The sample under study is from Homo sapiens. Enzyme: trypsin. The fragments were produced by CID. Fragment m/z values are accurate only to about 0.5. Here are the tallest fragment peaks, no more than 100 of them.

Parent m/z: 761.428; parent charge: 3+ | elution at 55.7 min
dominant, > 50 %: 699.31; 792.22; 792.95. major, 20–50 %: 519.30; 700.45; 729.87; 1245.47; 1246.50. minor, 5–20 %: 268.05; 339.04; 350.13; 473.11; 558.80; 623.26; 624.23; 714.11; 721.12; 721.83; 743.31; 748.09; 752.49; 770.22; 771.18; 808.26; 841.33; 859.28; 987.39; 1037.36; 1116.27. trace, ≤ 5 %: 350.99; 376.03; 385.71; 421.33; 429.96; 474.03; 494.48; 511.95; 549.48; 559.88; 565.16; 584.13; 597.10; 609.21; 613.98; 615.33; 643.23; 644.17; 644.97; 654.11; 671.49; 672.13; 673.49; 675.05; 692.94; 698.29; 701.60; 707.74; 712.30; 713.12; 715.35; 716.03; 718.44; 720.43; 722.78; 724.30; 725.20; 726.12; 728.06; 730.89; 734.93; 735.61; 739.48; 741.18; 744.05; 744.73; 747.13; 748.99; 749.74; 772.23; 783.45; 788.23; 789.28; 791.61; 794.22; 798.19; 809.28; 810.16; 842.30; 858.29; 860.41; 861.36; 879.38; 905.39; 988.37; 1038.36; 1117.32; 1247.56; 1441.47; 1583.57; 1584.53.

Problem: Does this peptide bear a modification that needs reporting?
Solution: Yes, modified as follows: a TMT 6/10/11-plex tag on the N-terminus and a TMT 6/10/11-plex tag on K18.

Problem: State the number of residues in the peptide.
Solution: Length: 18 residues.

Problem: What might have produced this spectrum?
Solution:
* [TMT6plex]-AATTTLAQEEPVAAPEPK[TMT6plex] [99%]

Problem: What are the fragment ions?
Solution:
  376.03 y1
  699.31 y4
  350.13 y4 2+
  770.22 y5
  1037.36 y8
  519.30 y8 2+
  788.23 b6
  859.28 b7
  987.39 b8
  558.80 b9 2+
  1245.47 b10
  623.26 b10 2+
  721.83 b12 2+
  1583.57 b14
  792.22 b14 2+
  473.11 y2 or b3
  700.45 y4 isotope
  860.41 b7 isotope
  988.37 b8 isotope
  1038.36 y8 isotope
  1246.50 b10 isotope
  1584.53 b14 isotope

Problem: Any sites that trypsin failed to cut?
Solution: No.

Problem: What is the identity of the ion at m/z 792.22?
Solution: Peak m/z 792.22 -> b14 2+: the first 14 residues (AATTTLAQEEPVAA), charge 2+.

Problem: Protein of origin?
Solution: Serine/arginine repetitive matrix protein 1 (SRRM1, Q8IYB3), residues 852 to 869.

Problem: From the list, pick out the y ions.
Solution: y1, y4, y5 and y8.